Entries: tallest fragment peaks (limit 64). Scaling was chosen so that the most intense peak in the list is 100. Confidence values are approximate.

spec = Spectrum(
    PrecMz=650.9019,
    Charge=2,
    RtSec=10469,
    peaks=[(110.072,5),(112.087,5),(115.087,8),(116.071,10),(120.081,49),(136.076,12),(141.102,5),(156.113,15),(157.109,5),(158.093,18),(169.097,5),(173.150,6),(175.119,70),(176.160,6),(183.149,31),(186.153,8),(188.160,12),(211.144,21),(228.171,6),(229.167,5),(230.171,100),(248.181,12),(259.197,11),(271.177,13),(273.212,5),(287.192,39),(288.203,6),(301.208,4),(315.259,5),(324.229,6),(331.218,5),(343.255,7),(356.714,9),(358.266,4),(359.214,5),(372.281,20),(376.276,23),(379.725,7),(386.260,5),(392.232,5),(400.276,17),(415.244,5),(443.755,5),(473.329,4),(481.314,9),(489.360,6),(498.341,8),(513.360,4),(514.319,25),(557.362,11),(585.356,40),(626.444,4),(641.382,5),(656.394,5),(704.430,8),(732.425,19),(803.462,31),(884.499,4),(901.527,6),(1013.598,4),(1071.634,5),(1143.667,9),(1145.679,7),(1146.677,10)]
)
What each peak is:
175.119: y1 +R
288.203: y2 +L
498.341: y4 +PI
901.527: y8
287.192: b1 +(+229.16)-G
400.276: b2 +I
514.319: b3 +N
585.356: b4 +A
732.425: b5 +F
803.462: b6 +A
1013.598: b8 +PI
157.109: y1-H2O
158.093: y1-NH3
271.177: y2-NH3
481.314: y4-NH3
884.499: y8-NH3
259.197: a1
372.281: a2
557.362: a4
704.430: a5
141.102: AP-CO internal
169.097: AP internal
183.149: PI-CO internal
211.144: PI internal
324.229: PIL internal
112.087: immonium R-NH3
120.081: immonium F
230.171: cleaved tag
Best match: (+229.16)-GINAFAPILR (confident)
Modifications: a TMT 6/10/11-plex tag on the N-terminus
Calculated monoisotopic mass: 1299.7866 Da
Precursor mass error: +2.0 ppm
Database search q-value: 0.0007
Source protein: Uncharacterized protein (EMIHUDRAFT_450776, R1E494)
Taxon: Emiliania huxleyi
Precursor neutral mass: 1299.789 Da
Order taken from the database: P7-I8

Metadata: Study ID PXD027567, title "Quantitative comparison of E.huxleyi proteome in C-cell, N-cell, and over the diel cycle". Species of origin: Emiliania huxleyi. Protease used: trypsin. The fragmentation method was HCD, and the measurements were made on Q Exactive HF.